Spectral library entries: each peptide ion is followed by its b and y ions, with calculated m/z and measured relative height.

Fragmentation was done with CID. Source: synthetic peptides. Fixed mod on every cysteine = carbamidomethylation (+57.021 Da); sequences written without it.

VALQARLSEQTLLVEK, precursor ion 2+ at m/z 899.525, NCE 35
276.155 [4] [y2]  375.224 [27] [y3]  420.259 [4] [b8++]  483.293 [12] [b5]  488.308 [46] [y4]
548.809 [15] [b10++]  599.333 [77] [b11++]  601.392 [12] [y5]  639.394 [38] [b6]  655.875 [46] [b12++]
658.383 [19] [y11++]  693.901 [8] [y12++]  702.440 [23] [y6]  712.417 [46] [b13++]  752.478 [42] [b7]
757.930 [15] [y13++]  761.951 [27] [b14++]  814.473 [46] [y14++]  826.473 [27] [b15++]  830.498 [35] [y7]
839.510 [38] [b8]  849.991 [46] [y15++]  959.541 [15] [y8]  968.552 [65] [b9]  1046.573 [19] [y9]
1096.611 [31] [b10]  1159.657 [27] [y10]  1197.659 [31] [b11]  1310.743 [85] [b12]  1315.758 [8] [y11]
1386.795 [8] [y12]  1423.827 [88] [b13]  1514.854 [4] [y13]  1522.895 [100] [b14]  1651.938 [38] [b15]

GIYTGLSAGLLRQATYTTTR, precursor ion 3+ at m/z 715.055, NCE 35
276.167 [2] [y2]  334.176 [7] [b3]  377.214 [6] [y3]  407.209 [2] [y7++]  435.224 [13] [b4]
478.262 [17] [y4]  492.245 [3] [b5]  549.289 [19] [y9++]  601.848 [31] [b12++]  605.329 [21] [b6]
641.325 [38] [y5]  662.373 [7] [y11++]  665.878 [25] [b13++]  690.883 [26] [y12++]  692.361 [20] [b7]
701.396 [45] [b14++]  726.402 [26] [y13++]  742.373 [40] [y6]  751.920 [50] [b15++]  763.398 [8] [b8]
769.918 [54] [y14++]  813.410 [11] [y7]  820.420 [4] [b9]  826.460 [28] [y15++]  833.452 [6] [b16++]
854.971 [76] [y16++]  883.975 [10] [b17++]  905.495 [63] [y17++]  933.504 [6] [b10]  934.499 [6] [b18++]
941.469 [29] [y8]  987.026 [100] [y18++]  1046.588 [8] [b11]  1202.689 [3] [b12]

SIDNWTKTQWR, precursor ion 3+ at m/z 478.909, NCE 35
201.123 [7] [b2]  361.198 [1] [y2]  410.227 [2] [y6++]  473.735 [2] [b8++]  503.267 [2] [y7++]
560.288 [4] [y8++]  590.305 [1] [y4]  616.273 [1] [b5]  617.802 [100] [y9++]  674.344 [1] [y10++]